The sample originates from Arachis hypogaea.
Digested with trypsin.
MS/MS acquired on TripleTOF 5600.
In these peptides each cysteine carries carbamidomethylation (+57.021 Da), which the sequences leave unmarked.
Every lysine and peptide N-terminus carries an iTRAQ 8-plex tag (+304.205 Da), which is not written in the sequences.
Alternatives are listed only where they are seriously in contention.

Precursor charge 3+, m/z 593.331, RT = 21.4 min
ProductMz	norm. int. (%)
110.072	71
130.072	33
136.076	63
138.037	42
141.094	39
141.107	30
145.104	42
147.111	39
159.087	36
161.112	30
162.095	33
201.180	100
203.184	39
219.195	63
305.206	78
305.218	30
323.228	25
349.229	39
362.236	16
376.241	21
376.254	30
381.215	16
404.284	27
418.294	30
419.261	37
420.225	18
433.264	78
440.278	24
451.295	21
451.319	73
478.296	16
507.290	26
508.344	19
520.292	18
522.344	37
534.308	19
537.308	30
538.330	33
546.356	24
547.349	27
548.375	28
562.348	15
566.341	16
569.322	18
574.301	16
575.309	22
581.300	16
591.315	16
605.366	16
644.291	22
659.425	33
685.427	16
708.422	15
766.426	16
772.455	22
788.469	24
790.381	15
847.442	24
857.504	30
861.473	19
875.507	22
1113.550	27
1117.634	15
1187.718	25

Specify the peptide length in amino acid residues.
10 residues.

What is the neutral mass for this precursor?
1776.971 Da = 3 × (m/z − 1.00728).

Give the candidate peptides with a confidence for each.
- QIIESMSYAK: 99%

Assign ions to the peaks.
- b1, 433.264
- y1, 451.319
- Imm-Y, 136.076
- b5-H2O, 857.504
- b2, 546.356
- b4, 788.469
- b5, 875.507
- y4, 772.455
- y3, 685.427

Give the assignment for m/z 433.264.
That peak, m/z 433.264, is b1: the first residue (Q), charge 1+.

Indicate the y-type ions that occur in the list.
y1, y3 and y4.

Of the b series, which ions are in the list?
b1, b2, b4 and b5.

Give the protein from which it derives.
Beta-hexosaminidase (Ahy_B09g099560, A0A444XU92), residues 212 to 221 (not unique: other genes encoding it, 1).